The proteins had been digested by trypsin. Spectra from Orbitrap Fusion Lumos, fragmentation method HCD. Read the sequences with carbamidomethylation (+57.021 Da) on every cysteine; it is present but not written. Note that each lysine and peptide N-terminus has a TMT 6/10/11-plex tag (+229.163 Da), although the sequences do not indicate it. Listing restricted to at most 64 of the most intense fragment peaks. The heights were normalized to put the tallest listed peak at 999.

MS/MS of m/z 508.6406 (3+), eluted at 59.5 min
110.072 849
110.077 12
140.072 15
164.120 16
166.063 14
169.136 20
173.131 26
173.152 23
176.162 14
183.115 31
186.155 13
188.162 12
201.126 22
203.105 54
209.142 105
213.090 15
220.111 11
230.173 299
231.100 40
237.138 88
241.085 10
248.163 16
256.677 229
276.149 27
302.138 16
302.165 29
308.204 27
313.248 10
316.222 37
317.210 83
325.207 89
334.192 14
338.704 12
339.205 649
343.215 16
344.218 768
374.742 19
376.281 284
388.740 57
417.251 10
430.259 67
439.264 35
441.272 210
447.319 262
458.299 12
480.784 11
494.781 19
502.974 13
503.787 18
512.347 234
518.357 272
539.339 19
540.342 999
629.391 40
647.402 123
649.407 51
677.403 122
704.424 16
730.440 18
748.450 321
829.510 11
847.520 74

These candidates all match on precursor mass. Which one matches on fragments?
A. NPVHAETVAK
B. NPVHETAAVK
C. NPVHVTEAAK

(C)

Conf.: very high
Annotated peaks: H immonium at 110.07 | internal VT-CO at 173.13 | internal VT-H2O at 183.12 | internal VT at 201.13 | internal TE-CO at 203.11 | internal VH-CO at 209.14 | internal TE-H2O at 213.09 | tag ion at 230.17 | internal TE at 231.10 | internal VH at 237.14 | internal TEA at 302.14 | a1 at 316.22 | internal PVH at 334.19 | b4++ at 339.21 | b1 at 344.22 | y1 at 376.28 | b5++ at 388.74 | b6-H2O++ at 430.26 | b6++ at 439.26 | b2 at 441.27 | y2 at 447.32 | b7-H2O++ at 494.78 | b7++ at 503.79 | a3 at 512.35 | y3 at 518.36 | b3 at 540.34 | y4-H2O at 629.39 | y4 at 647.40 | a4 at 649.41 | b4 at 677.40 | y5-H2O at 730.44 | y5 at 748.45 | y6-H2O at 829.51 | y6 at 847.52